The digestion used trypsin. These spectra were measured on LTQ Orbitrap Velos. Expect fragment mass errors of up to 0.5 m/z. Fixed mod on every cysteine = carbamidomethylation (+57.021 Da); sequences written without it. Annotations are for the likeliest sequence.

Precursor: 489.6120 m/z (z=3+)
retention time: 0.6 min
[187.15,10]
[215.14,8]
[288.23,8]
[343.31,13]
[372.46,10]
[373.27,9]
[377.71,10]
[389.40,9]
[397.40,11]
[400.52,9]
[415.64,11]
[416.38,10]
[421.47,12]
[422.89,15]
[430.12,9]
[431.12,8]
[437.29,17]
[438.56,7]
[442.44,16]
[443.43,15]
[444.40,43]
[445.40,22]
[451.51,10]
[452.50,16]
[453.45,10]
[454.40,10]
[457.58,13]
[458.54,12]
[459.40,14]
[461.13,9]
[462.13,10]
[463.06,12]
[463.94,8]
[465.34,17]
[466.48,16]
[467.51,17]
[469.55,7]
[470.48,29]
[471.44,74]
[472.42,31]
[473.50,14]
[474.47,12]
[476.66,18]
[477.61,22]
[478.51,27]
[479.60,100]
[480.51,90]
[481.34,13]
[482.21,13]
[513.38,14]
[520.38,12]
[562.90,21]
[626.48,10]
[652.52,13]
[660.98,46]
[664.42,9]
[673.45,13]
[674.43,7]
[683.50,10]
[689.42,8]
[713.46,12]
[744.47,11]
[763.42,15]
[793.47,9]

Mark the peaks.
343.31	y3
377.71	b8^2
421.47	y8^2
471.44	y4
472.42	y4 isotope
513.38	b5
562.90	b11^2
626.48	b6
660.98	b13^2
683.50	b7
713.46	y6

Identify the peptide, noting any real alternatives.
{"KGDVIIGANQQPVK": "near certain, 99%"}

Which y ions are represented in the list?
y3, y4, y6 and y8.

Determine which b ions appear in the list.
b5, b6, b7, b8, b11 and b13.

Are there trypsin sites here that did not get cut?
The count is 1, after K1.

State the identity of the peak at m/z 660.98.
m/z: 660.98 | Ion: b13^2 | Description: the first 13 residues (KGDVIIGANQQPV), charge 2+